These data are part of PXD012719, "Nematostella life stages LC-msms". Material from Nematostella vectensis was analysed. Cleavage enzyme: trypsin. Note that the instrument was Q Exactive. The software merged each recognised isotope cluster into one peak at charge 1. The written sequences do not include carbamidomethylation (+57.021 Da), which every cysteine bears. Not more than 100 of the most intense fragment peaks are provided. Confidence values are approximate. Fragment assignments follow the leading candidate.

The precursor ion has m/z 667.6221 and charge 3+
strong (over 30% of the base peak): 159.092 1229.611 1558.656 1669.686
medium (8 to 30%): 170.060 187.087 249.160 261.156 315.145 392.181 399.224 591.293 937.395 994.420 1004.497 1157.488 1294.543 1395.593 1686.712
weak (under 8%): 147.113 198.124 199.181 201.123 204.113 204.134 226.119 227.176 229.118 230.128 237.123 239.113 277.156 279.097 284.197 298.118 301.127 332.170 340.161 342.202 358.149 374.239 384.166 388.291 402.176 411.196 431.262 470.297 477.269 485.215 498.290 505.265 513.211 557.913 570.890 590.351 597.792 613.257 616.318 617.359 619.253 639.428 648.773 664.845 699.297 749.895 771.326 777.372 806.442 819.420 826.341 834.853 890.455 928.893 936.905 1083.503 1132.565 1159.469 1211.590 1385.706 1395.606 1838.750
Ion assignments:
y1+ +K	147.113
y2+ +G	204.134
y3+ +G	261.156
y4+ +L	374.239
y5+ +G	431.262
y6+ +C	591.293
y7+ +W	777.372
y8+ +C	937.395
y9+ +G	994.420
y10+ +Y	1157.488
y11+ +H	1294.543
y12+ +T	1395.593
y13+ +Y	1558.656
y14+ +Q	1686.712
y15++ +W	936.905
b3+ +GAW	315.145
y14-NH3+	1669.686
y14-H2O++	834.853
internal TH	239.113
internal HY	301.127
internal HYG	358.149
internal YTH-H2O	384.166
internal YTH	402.176
immonium W	159.092
Suggested sequence: GAWQYTHYGCWCGLGGK
Posterior probability: 99%
Not ruled out: n/a
Mods: only the fixed ones
Molecular formula: C90H121N25O24S2
Theoretical neutral mass: 1999.8458 Da
Bond coverage: 15 of 16
Source protein: Phospholipase A2-like central domain-containing protein (NEMVEDRAFT_v1g105508, A7S5K1)
Measured neutral mass: 1999.844 Da